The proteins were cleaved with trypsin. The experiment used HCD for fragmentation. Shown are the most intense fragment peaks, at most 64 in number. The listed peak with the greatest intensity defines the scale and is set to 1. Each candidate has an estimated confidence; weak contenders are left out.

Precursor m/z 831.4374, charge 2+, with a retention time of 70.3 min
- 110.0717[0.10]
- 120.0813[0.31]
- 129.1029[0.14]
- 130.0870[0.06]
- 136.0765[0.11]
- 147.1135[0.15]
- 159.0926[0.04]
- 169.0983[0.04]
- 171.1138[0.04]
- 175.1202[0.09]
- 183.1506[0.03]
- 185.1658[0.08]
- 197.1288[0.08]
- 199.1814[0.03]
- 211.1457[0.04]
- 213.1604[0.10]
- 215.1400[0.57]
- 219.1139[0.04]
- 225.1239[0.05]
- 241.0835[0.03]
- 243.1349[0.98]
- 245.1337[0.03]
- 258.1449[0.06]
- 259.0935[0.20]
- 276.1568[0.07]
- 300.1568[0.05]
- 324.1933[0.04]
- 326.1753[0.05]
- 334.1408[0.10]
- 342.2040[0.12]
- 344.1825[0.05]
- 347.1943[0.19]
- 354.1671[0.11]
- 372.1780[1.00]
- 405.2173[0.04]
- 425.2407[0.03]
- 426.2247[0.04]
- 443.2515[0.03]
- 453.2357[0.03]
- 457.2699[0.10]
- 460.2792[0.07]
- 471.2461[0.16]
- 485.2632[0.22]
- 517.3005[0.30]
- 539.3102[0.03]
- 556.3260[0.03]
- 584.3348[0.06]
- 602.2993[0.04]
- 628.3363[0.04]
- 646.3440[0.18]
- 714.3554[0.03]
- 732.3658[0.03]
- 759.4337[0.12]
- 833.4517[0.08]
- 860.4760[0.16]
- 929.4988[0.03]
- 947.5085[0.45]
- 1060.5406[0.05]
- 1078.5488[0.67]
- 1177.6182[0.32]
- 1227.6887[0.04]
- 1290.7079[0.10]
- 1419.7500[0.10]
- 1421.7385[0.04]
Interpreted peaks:
mz,ion
372.1780,b3
243.1349,b2
1078.5488,y10
215.1400,a2
947.5085,y9
1177.6182,y11
517.3005,y5
485.2632,b4
259.0935,int EE
347.1943,y3
646.3440,y6
471.2461,int EELV
860.4760,y8
147.1135,y1
129.1029,y1-H2O
342.2040,int ELV
759.4337,y7
354.1671,b3-H2O
1290.7079,y12
1419.7500,y13
213.1604,int LV
457.2699,a4
185.1658,int LV-CO
460.2792,y4
276.1568,y2
258.1449,y2-H2O
130.0870,y1-NH3
584.3348,b5
300.1568,int LEG
225.1239,b2-H2O
344.1825,a3
1060.5406,y10-H2O
324.1933,int ELV-H2O
628.3363,y6-H2O
171.1138,int GL
241.0835,int EE-H2O
443.2515,y4-NH3
929.4988,y9-H2O
Match: IEELVMSTLEGLAEK
Chance of being right: 99%
Mods: none | Formula: C72H124N16O26S | Intensity explained: 82% | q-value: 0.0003 | Neutral mass: 1660.860 Da